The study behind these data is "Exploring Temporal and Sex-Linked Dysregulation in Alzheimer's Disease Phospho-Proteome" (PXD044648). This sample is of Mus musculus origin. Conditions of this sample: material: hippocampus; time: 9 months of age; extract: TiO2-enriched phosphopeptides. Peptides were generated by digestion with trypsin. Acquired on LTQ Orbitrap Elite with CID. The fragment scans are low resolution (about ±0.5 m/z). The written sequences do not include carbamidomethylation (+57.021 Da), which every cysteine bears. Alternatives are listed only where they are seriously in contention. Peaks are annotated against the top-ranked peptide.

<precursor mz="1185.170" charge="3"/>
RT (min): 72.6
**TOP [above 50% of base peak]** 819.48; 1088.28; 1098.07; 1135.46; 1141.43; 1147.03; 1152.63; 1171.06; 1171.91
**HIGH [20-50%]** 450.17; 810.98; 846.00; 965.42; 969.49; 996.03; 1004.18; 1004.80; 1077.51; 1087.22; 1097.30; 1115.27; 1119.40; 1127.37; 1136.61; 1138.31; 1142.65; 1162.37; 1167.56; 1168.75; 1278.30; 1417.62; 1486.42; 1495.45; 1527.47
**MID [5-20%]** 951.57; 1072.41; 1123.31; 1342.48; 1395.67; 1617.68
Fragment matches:
450.17	y4
965.42	y9
1123.31	y11 +SA
1395.67	y14 +NGT
819.48	y16++ +QN
1004.80	y20++
1171.06	y23++ +FGE
1278.30	y25++ +DV
1527.47	y29++
1417.62	b13
1617.68	b15 +EA
1342.48	b12-H2O
1088.28	b21-H3PO4++
1097.30	b10-NH3 or y22++
1162.37	y23-H2O++ or y23-NH3++
1152.63	prec-H3PO4+++
Assignment: LSQTAS[+79.9663]EDSDVFGEADAIQNNGTSAEDTAVTDSK, 0.25 / LS[+79.9663]QTASEDSDVFGEADAIQNNGTSAEDTAVTDSK, 0.25 / LSQTASEDS[+79.9663]DVFGEADAIQNNGTSAEDTAVTDSK, 0.25 / LSQT[+79.9663]ASEDSDVFGEADAIQNNGTSAEDTAVTDSK, 0.10